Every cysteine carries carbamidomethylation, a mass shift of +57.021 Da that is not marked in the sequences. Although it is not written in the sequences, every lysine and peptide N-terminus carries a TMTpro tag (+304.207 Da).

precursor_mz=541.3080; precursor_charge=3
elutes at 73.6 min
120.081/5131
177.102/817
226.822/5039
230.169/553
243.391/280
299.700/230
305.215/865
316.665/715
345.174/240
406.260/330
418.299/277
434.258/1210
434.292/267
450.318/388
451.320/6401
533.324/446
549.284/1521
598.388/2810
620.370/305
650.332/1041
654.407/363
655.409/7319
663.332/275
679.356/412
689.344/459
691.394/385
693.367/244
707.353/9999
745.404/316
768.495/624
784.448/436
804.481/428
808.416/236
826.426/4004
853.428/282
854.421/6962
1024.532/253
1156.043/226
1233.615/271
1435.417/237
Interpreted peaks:
120.081 → Imm-F
299.700 → y2^2
305.215 → intact tag
406.260 → a1
434.258 → b1
434.292 → y1-NH3
451.320 → y1
549.284 → b2
598.388 → y2
650.332 → b3
655.409 → y3
679.356 → a4
689.344 → b4-H2O
707.353 → b4
768.495 → y4
826.426 → a5
854.421 → b5
1024.532 → b7
Rank 1: EDTGFIGFK
Est. probability: 99%
Modified residues: only the fixed ones
Calculated monoisotopic mass: 1620.9009 Da
Precursor error: +0.8 ppm
Matched intensity: 80%
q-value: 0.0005
Order taken from the database: none

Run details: Protease for the digest: trypsin. Spectrometer: Orbitrap Fusion Lumos.